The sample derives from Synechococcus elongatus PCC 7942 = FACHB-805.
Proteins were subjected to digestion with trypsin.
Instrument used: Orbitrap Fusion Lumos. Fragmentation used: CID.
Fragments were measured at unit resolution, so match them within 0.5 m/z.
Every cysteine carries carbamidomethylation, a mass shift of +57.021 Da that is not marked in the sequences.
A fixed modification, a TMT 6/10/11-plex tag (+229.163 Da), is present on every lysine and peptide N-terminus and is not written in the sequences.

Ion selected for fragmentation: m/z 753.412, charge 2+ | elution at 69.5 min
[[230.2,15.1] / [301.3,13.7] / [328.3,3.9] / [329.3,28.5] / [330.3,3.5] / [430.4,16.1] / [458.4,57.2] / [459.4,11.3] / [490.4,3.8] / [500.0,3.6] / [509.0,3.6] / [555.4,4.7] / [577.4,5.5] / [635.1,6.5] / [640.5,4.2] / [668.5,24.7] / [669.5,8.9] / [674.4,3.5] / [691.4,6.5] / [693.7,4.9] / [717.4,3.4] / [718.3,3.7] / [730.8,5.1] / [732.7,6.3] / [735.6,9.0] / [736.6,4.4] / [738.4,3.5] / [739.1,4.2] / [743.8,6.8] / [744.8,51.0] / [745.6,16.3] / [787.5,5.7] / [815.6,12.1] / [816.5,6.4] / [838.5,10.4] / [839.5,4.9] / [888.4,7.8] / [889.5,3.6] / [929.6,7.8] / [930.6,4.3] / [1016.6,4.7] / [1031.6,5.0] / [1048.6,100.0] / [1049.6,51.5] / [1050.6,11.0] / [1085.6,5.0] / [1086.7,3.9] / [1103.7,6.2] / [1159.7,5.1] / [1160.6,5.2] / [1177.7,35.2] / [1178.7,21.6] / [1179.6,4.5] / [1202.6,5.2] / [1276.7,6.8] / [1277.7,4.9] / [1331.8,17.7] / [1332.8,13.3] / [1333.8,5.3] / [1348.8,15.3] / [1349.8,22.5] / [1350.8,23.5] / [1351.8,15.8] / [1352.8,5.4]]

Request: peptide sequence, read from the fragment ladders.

Precursor (2+) at m/z 753.412: neutral mass 1504.809 Da.

For the y series, read from the C-terminus and start from water plus a proton (19.018):
y? 490.4: +471.4 = perhaps K(+229.16) + N (order unknown)
y? 577.4: +87.0 = S
y? 691.4: +114.0 = N
y? 838.5: +147.1 = F
y? 1048.6: +210.1 = perhaps L/I + P (order unknown)
y? 1177.7: +129.1 = E
Whole peptide (MH+) minus the last y ion: 328.1 = V with the terminal +229.16

For the b series, read from the N-terminus and start from a proton (1.007):
b1 329.3: +328.3 = V with the terminal +229.16
b2 458.4: +129.1 = E
b3 555.4: +97.0 = P
b4 668.5: +113.1 = L/I
b5 815.6: +147.1 = F
b6 929.6: +114.0 = N
b7 1016.6: +87.0 = S
b8 1103.7: +87.1 = S
b9 1202.6: +98.9 = V
b10 1331.8: +129.2 = E
The whole peptide (MH+ - H2O) lies 156.0 above the last b ion, matching R

We match the spectrum to VEPIFNSSVER, calculated mass 1504.809 Da. Note that the steps do not separate L from I.

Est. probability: 99%
Identified fragments: a1 301.3 | b1 329.3 | a2 430.4 | b2 458.4 | b2 M+1 459.4 | y4 490.4 | b3 555.4 | y5 577.4 | a4 640.5 | b4 668.5 | b4 M+1 669.5 | y6-NH3 674.4 | y6 691.4 | precursor-H2O^2+ 744.8 | a5 787.5 | b5 815.6 | b5 M+1 816.5 | y7 838.5 | y7 M+1 839.5 | b6 929.6 | b6 M+1 930.6 | b7 1016.6 | y9-NH3 1031.6 | y9 1048.6 | y9 M+1 1049.6 | b8-H2O 1085.6 | b8 1103.7 | y10-H2O 1159.7 | y10-NH3 1160.6 | y10 1177.7 | y10 M+1 1178.7 | b9 1202.6 | b10 1331.8 | b10 M+1 1332.8